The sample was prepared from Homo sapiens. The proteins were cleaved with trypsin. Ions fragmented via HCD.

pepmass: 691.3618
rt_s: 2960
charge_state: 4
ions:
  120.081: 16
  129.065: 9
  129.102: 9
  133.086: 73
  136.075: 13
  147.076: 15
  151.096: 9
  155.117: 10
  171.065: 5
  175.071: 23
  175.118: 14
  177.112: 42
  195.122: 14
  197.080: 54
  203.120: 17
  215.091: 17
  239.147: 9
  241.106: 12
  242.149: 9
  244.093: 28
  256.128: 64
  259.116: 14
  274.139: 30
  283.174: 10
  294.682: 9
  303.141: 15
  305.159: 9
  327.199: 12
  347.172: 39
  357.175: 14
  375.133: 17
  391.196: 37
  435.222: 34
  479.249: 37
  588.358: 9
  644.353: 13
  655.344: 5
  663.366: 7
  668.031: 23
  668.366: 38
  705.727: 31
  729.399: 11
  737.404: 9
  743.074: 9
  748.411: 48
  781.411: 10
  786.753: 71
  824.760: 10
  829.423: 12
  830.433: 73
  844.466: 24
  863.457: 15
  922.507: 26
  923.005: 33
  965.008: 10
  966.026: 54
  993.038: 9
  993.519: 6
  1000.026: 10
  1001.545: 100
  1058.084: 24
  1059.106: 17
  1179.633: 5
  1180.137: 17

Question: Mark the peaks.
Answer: 175.12 = y1 +R; 588.36 = y4 +RKE; 294.68 = y4^2; 663.37 = y11^2; 844.47 = y14^2 +SKF; 922.51 = y16^2 +GV; 966.03 = y17^2 +S; 644.35 = y17^3; 1001.55 = y18^2 +A; 668.03 = y18^3; 1058.08 = y19^2 +I; 705.73 = y19^3; 729.40 = y20^3 +A; 748.41 = y21^3 +G; 1179.63 = y22^2 +D; 786.75 = y22^3; 830.43 = y23^3 +M; 175.07 = b2 +SS; 274.14 = b3 +V; 993.04 = y18-NH3^2; 256.13 = b3-H2O; 147.08 = a2; 129.07 = internal GA; 242.15 = internal GAI; 244.09 = internal DGA; 357.18 = internal DGAI; 375.13 = internal MDGA; 120.08 = immonium F; 668.37 = y18^3 iso1; 923.01 = y16^2 iso1

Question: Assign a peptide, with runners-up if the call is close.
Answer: {"SSVMDGAIASGVSKFATLSLHDRKER": 0.99}

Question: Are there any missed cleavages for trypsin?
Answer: 3 altogether: after K14, R23 and K24.